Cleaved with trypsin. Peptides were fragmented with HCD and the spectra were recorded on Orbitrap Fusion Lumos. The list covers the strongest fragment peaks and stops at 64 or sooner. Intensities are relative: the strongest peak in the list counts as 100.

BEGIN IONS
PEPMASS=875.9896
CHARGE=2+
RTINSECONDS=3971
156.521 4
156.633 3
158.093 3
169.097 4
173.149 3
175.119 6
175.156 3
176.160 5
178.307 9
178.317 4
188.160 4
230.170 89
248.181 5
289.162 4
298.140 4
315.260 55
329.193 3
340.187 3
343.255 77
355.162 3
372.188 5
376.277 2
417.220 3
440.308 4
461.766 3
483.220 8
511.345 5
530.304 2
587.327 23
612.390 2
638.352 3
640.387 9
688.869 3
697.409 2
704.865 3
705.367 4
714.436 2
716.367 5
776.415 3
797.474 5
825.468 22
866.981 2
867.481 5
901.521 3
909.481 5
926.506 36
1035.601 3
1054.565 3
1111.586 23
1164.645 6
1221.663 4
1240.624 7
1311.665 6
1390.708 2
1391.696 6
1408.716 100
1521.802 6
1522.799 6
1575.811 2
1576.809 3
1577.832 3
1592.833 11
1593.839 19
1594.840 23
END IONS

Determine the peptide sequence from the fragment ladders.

The precursor has m/z 875.9896 and charge 2+, which gives a neutral mass of 1749.965 Da.

Series: y; read from: C-terminus; start: water plus a proton (19.018):
y1 175.119: +156.101 = R
y(n) 289.162: +114.043 = perhaps N, or G + G
y(n) 417.220: +128.058 = Q
y(n) 530.304: +113.084 = L/I
y(n) 587.327: +57.023 = G
y(n) 716.367: +129.040 = E
y(n) 926.506: +210.139 = a gap that could be L/I + P
y(n) 1054.565: +128.059 = Q
y(n) 1111.586: +57.021 = G
y(n) 1240.624: +129.038 = E
y(n) 1311.665: +71.041 = A
y(n) 1408.716: +97.051 = P
Between the last y ion and the whole peptide (MH+): 342.26 = L/I with the terminal +229.16

b ladder as read from the N-terminus, with a proton (1.007) as the base:
b1 343.255: +342.248 = L/I with the terminal +229.16
b2 440.308: +97.053 = P
b3 511.345: +71.037 = A
b4 640.387: +129.042 = E
b5 697.409: +57.022 = G
b6 825.468: +128.059 = Q
b8 1035.601: +210.133 = a gap that could be L/I + P
b9 1164.645: +129.044 = E
b10 1221.663: +57.018 = G

Sequence with mass gaps: (tmt)-LPAEGQ[210.133]EGLQ[114.043]R. Leu and Ile weigh the same, so both are written L.

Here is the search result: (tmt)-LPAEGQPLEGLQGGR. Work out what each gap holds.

Gap 210.133 -> PL (210.137)
Gap 114.043 -> GG (114.043)
The peptide's calculated mass is 1749.958 Da.

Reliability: 99%
Assigned peaks:
158.093  y1-NH3
169.097  internal-PA
175.119  y1
230.170  cleaved tag
289.162  y3
298.140  internal-PAE
315.260  a1
340.187  internal-PLE
343.255  b1
355.162  internal-PAEG
417.220  y4
440.308  b2
483.220  internal-PAEGQ
511.345  b3
530.304  y5
587.327  y6
612.390  a4
638.352  internal-PLEGLQ
640.387  b4
697.409  b5
704.865  y14++
705.367  y14++ isotope
716.367  y7
797.474  a6
825.468  b6
866.981  precursor-H2O++
867.481  precursor-NH3++
909.481  y9-NH3
926.506  y9
1035.601  b8
1054.565  y10
1111.586  y11
1164.645  b9
1221.663  b10
1240.624  y12
1311.665  y13
1390.708  y14-H2O
1391.696  y14-NH3
1408.716  y14